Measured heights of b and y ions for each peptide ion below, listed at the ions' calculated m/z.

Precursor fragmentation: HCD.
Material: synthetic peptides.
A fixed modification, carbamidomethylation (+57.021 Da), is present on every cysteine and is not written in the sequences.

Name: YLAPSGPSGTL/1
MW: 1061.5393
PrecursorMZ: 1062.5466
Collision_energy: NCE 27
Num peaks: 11
277.15 2 b2
348.19 2 b3
474.26 14 y5
531.28 16 y6
589.30 3 b6
618.31 3 y7
715.36 100 y8
773.38 2 b8
786.40 31 y9
830.40 3 b9
931.45 4 b10

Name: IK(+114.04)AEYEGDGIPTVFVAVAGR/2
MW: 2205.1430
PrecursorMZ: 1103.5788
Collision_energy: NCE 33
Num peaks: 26
175.12 3 y1
232.14 3 y2
303.18 11 y3
356.23 11 b2
402.25 5 y4
427.27 10 b3
473.28 13 y5
556.31 8 b4
572.35 7 y6
719.42 14 y7
818.49 2 y8
848.41 6 b6
905.44 2 b7
1016.59 100 y10
1020.46 4 b8
1047.04 2 y19++
1077.48 8 b9
1129.67 5 y11
1186.69 33 y12
1190.57 12 b10
1301.72 8 y13
1358.74 33 y14
1487.79 21 y15
1650.85 13 y16
1779.89 6 y17
1850.93 14 y18

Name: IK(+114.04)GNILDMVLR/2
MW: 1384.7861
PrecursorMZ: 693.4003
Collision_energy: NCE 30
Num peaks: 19
175.12 6 y1
288.20 5 y2
356.23 15 b2
387.27 3 y3
413.25 4 b3
518.31 12 y4
527.29 5 b4
633.34 13 y5
636.86 36 y10++
640.38 6 b5
746.42 23 y6
753.46 2 b6
859.51 9 y7
868.49 3 b7
973.55 10 y8
999.53 2 b8
1030.57 100 y9
1098.60 2 b9
1272.71 3 y10

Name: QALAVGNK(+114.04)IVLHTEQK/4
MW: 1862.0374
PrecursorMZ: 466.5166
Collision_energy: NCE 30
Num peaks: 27
147.11 25 y1
200.10 8 b2
275.17 18 y2
313.19 8 b3
321.66 20 y5++
378.21 16 y6++
384.22 10 b4
403.90 9 y9+++
427.74 28 y7++
441.92 25 y10+++
460.92 28 y11+++
483.29 4 b5
484.28 48 y8++
493.95 26 y12+++
505.26 32 y4
517.63 11 y13+++
555.32 4 y14+++
605.35 29 y9++
642.32 39 y5
654.36 11 b7
662.37 30 y10++
690.88 100 y11++
740.42 21 y12++
755.40 32 y6
775.94 20 y13++
854.47 27 y7
967.56 14 y8

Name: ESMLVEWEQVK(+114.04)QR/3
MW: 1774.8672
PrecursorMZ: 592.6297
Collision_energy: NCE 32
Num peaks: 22
175.12 19 y1
217.08 13 b2
303.18 36 y2
322.70 3 y4++
348.12 10 b3
386.72 3 y5++
451.25 2 y6++
461.21 6 b4
544.29 24 y7++
545.32 100 y3
560.27 5 b5
608.81 11 y8++
644.38 60 y4
658.34 12 y9++
689.32 3 b6
714.88 5 y10++
772.44 81 y5
875.40 2 b7
901.48 76 y6
1087.56 44 y7
1216.61 23 y8
1315.68 4 y9

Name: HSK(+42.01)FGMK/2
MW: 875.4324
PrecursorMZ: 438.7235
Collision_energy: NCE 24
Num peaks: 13
147.11 100 y1
225.10 20 b2
271.64 4 b4++
278.15 9 y2
300.15 13 b5++
335.17 9 y3
395.20 54 b3
482.24 11 y4
542.27 6 b4
599.29 31 b5
652.35 25 y5
730.33 39 b6
739.38 79 y6

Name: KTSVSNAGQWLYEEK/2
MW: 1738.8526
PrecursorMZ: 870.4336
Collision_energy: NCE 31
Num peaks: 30
147.11 36 y1
230.15 20 b2
276.16 67 y2
317.18 9 b3
405.20 39 y3
416.25 18 b4
503.28 9 b5
530.26 12 b10++
568.26 100 y4
586.81 5 b11++
617.33 12 b6
681.35 50 y5
688.36 18 b7
732.86 5 b13++
745.38 11 b8
867.42 45 y6
873.44 32 b9
995.48 8 y7
1052.50 68 y8
1059.52 30 b10
1123.54 36 y9
1172.61 44 b11
1237.58 44 y10
1324.62 88 y11
1335.67 24 b12
1423.69 18 y12
1464.71 20 b13
1510.72 47 y13
1593.75 15 b14
1611.76 38 y14

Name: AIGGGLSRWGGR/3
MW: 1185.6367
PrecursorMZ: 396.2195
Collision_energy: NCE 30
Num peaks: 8
175.12 2 y1
185.13 4 b2
289.16 2 y3
444.74 2 y8++
473.25 5 y9++
475.24 4 y4
501.77 100 y10++
558.31 4 y11++

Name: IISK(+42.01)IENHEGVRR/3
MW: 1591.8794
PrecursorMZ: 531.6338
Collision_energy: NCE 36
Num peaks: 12
175.12 9 y1
227.18 4 b2
299.20 2 b5++
377.21 1 y6++
434.23 6 y7++
487.31 3 y4
498.75 7 y8++
555.29 12 y9++
631.84 2 b11++
640.35 8 y10++
683.86 100 y11++
740.40 26 y12++

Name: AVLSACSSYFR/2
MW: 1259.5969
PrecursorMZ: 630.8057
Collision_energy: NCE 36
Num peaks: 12
171.11 53 b2
175.12 25 y1
284.20 7 b3
322.19 6 y2
410.18 4 y6++
485.25 4 y3
572.28 11 y4
659.31 31 y5
819.35 44 y6
890.38 50 y7
977.41 100 y8
1090.50 52 y9

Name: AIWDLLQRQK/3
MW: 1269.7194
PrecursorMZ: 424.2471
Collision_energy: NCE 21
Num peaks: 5
185.13 7 b2
393.25 3 y6++
450.77 6 y7++
543.81 100 y8++
600.35 4 y9++

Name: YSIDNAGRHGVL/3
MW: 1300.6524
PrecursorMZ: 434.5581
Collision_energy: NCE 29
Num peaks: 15
132.10 59 y1
231.17 6 y2
251.10 29 b2
355.21 9 y7++
412.23 29 y8++
425.25 11 y4
469.74 59 y9++
526.29 56 y10++
536.25 17 b10++
569.80 100 y11++
581.35 5 y5
638.37 48 y6
709.41 30 y7
823.45 26 y8
938.48 58 y9

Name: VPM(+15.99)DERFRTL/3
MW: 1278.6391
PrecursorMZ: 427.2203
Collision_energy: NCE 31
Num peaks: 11
132.10 3 y1
197.13 2 b2
233.15 2 y2
346.71 8 y5++
411.24 100 y6++
459.19 2 b4
468.75 20 y7++
524.26 3 b8++
536.32 6 y4
542.27 26 y8++
590.79 56 y9++